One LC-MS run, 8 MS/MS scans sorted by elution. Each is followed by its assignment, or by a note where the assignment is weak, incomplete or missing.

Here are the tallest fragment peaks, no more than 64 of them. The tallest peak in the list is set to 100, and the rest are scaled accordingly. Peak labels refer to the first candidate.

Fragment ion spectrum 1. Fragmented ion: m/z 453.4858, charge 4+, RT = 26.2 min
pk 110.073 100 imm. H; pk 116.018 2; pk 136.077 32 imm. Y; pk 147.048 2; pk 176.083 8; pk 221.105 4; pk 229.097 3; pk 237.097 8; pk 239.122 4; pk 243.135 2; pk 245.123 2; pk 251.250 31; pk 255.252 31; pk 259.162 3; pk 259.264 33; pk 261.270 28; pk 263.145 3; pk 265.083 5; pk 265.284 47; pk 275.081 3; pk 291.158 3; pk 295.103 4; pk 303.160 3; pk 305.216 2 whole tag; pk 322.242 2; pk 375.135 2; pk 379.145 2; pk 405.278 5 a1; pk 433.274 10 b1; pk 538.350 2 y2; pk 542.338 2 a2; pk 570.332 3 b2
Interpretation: (+304.21)-QHYNC(+57.02)EHSK(+304.21) (90%)
PTMs: a TMTpro tag on the N-terminus, carbamidomethylation on C5 and a TMTpro tag on K9

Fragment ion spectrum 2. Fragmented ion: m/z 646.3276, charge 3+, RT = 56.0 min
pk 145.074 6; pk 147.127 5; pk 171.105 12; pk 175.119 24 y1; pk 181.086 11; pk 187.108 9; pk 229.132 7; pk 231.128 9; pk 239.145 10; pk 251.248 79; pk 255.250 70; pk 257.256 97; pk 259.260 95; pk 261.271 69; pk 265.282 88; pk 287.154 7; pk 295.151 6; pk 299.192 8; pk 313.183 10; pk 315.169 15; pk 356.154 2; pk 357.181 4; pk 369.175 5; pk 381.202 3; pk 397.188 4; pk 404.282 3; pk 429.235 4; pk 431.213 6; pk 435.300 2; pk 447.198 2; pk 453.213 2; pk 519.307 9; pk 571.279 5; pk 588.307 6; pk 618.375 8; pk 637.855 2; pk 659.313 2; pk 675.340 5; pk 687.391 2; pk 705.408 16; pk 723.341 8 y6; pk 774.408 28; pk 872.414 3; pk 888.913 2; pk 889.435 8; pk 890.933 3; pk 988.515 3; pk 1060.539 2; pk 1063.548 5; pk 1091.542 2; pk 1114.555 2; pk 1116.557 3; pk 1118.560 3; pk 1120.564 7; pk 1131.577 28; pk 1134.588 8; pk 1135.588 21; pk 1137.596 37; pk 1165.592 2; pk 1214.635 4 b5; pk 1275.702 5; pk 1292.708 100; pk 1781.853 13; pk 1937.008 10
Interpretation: (+304.21)-SDC(+57.02)K(+304.21)DFANESR (60%) / other (40%)
Looks chimeric with: (+304.21)-VDVSPTSQR/2 at m/z 646.86, with b2 519.307, y5 588.307, b3 618.375, y6 675.340, b4 705.408, y7 774.408, y8 889.435

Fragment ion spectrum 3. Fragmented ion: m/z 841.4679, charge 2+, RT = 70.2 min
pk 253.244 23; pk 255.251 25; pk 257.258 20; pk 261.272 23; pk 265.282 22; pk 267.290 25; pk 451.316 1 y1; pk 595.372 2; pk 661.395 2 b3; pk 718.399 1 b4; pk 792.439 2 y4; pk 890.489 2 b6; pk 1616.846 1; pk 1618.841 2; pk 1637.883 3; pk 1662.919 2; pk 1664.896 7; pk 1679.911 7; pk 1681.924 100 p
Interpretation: (+304.21)-ELNGTAPEDK(+304.21) (90%)
PTMs: a TMTpro tag on the N-terminus and a TMTpro tag on K10

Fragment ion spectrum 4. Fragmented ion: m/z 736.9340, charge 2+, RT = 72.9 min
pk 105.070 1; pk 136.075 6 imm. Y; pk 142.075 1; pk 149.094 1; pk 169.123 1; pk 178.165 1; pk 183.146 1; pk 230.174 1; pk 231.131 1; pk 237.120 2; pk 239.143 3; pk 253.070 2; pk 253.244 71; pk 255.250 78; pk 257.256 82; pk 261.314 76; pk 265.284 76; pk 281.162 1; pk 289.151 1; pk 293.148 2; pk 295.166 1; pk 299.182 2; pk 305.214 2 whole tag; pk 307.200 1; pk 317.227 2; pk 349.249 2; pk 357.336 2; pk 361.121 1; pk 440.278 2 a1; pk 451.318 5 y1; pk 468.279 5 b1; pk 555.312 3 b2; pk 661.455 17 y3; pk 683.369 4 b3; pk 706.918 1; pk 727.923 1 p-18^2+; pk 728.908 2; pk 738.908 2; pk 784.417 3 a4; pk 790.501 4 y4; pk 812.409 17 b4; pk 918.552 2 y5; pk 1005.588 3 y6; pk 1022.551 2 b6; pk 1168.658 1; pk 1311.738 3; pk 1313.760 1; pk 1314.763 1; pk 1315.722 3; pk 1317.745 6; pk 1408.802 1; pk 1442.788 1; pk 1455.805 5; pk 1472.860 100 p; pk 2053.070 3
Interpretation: (+304.21)-YSQEPIK(+304.21) (90%)
PTMs: a TMTpro tag on the N-terminus and a TMTpro tag on K7

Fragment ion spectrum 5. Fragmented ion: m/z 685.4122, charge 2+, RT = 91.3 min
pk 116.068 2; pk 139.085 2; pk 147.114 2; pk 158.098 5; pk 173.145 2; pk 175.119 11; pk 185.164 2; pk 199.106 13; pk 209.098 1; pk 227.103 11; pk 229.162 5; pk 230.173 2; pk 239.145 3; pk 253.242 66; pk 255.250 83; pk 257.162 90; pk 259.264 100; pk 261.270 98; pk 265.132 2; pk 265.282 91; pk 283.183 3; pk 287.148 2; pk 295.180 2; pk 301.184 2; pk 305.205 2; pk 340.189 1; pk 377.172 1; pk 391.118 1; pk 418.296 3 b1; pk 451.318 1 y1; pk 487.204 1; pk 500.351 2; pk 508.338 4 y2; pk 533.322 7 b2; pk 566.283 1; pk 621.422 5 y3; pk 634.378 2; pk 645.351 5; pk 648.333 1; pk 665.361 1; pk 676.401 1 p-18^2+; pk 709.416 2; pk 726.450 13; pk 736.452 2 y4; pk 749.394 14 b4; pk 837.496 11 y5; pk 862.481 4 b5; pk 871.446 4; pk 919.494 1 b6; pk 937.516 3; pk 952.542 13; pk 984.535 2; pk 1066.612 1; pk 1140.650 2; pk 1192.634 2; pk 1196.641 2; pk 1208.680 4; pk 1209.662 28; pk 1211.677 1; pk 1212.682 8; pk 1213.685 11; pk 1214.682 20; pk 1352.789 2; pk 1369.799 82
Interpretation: (+304.21)-IDTDLGK(+304.21) (90%)
PTMs: a TMTpro tag on the N-terminus and a TMTpro tag on K7
Looks chimeric with: (+304.21)-NPEPELLVR/2 at m/z 685.90, with y1 175.119, y4 500.351, b3 645.351, y6 726.450, b5 871.446, y8 952.542

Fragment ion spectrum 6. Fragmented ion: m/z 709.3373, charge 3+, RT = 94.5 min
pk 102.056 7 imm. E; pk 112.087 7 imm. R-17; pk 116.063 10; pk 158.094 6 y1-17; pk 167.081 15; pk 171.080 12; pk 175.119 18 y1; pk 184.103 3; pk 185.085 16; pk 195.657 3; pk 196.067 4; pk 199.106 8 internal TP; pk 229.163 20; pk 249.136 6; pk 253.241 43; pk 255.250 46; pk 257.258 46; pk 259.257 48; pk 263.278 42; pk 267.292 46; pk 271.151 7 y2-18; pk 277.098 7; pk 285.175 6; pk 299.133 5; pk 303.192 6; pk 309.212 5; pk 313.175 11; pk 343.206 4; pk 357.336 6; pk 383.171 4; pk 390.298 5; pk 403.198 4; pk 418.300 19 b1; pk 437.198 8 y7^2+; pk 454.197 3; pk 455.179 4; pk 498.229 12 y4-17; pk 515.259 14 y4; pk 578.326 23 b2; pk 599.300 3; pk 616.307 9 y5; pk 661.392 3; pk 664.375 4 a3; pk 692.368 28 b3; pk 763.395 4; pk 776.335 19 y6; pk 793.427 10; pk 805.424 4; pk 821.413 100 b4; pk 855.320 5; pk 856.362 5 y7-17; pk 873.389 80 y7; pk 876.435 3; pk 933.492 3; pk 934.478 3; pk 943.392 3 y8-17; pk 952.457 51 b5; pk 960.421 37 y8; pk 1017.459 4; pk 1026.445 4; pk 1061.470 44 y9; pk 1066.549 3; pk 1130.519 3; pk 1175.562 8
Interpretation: (+304.21)-IC(+57.02)NEMLTSPC(+57.02)TPENR (99%)
PTMs: a TMTpro tag on the N-terminus, carbamidomethylation on C2 and carbamidomethylation on C10

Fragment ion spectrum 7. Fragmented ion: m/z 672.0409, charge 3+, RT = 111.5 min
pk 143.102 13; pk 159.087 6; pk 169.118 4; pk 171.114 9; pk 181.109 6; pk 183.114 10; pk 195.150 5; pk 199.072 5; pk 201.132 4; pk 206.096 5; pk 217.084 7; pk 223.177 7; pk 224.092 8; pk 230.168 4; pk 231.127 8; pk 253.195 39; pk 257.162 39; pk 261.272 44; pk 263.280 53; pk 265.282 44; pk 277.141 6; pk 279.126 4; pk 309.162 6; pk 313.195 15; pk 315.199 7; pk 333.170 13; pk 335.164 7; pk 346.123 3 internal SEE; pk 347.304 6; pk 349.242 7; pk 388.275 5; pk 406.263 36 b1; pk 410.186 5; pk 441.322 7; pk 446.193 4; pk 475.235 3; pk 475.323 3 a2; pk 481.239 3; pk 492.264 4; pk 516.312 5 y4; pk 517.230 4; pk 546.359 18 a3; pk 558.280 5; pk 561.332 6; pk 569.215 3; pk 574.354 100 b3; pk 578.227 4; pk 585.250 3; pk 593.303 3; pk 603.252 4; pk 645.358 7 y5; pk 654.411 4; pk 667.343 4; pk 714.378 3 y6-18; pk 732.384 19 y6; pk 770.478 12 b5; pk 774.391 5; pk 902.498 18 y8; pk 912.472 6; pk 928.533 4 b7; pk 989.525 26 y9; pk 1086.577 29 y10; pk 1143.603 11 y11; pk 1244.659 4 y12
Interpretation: (+304.21)-TPAPVTGPSGLSEEVLR (99%)
PTMs: a TMTpro tag on the N-terminus

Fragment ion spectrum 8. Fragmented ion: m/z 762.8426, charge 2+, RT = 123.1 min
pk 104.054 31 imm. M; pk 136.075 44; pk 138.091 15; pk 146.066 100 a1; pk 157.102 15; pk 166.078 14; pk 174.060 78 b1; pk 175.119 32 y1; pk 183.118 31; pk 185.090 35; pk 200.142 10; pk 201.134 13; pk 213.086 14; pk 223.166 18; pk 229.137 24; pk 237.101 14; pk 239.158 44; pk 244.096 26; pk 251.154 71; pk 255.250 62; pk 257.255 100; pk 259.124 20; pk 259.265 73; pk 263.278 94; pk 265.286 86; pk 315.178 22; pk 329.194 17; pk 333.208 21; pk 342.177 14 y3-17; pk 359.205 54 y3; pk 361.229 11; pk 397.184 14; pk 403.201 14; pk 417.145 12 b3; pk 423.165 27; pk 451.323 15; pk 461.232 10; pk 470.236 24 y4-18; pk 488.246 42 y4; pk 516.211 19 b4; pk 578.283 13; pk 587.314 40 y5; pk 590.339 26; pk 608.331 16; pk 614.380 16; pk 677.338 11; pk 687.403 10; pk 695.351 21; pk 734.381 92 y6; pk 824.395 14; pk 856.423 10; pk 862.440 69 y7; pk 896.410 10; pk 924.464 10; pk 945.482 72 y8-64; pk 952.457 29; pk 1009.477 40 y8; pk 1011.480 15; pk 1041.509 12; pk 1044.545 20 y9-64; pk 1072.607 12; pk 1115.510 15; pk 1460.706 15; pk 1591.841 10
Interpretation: (+42.01)-MDQVM(+15.99)QFVEPSR (99%)
PTMs: acetylation on the N-terminus and oxidation on M5
Looks chimeric with: (+304.21)-ESSSEQYVPDVFYK(+304.21)/3 at m/z 762.73, with y1 451.323, y2 614.380, b4 695.351, b5 824.395, b6 952.457, b7 1115.510, y10 1591.841

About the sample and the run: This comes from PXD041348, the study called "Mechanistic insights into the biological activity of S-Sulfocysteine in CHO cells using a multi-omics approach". Organism: Cricetulus griseus. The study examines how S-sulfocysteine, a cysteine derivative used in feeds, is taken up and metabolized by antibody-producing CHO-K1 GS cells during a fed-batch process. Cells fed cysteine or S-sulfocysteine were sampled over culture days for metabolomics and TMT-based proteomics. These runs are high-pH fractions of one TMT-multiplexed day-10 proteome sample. Sample details: run type: fraction series; strain: CHO-K1 GS; material: cells; extract: tryptic peptides, high pH reversed-phase fraction; fraction: fraction 2. Proteins were cut into peptides with trypsin. Instrument = timsTOF Pro.